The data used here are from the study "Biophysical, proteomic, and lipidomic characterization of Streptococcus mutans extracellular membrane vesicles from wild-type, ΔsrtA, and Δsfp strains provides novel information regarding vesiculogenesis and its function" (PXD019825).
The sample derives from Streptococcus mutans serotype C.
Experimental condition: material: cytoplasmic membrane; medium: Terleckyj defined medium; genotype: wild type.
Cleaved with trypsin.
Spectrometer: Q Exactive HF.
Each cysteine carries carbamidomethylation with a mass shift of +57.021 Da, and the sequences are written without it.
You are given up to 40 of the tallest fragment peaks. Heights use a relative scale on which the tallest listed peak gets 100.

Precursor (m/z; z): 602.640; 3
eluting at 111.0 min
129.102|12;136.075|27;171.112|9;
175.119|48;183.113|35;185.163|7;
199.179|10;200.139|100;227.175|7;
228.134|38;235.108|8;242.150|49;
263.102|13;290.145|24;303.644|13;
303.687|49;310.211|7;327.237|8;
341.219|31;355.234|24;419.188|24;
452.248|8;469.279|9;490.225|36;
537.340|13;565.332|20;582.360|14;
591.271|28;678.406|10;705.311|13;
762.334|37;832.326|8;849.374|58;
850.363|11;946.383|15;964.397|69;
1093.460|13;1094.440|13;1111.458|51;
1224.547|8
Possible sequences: {"NLLGALLFDSGNTAEDR": "99%"}
Monoisotopic mass: 1804.8955 Da | Intensity explained: 81% | Cleavages seen: 14 of 16 | Organism: Streptococcus mutans | Precursor neutral mass: 1804.898 Da | Residues the ladder does not order: N1-L2, G4-A5
What each peak is: a2 (200.139), y9 (964.397), y8 (849.374), y10 (1111.458), internal LGA (242.150), y1 (175.119), b2 (228.134), y7 (762.334), y4 (490.225), b3 (341.219), y5 (591.271), internal LLGA (355.234), y3 (419.188), y2 (290.145), b6-NH3 (565.332), y9-H2O (946.383), b6 (582.360), y6 (705.311), y10-NH3 (1094.440), y10-H2O (1093.460), internal FD (263.102), b7-NH3 (678.406), internal LL-CO (199.179), internal LG (171.112), b5 (469.279), b5-NH3 (452.248), internal FD-CO (235.108), y11 (1224.547), internal LL (227.175)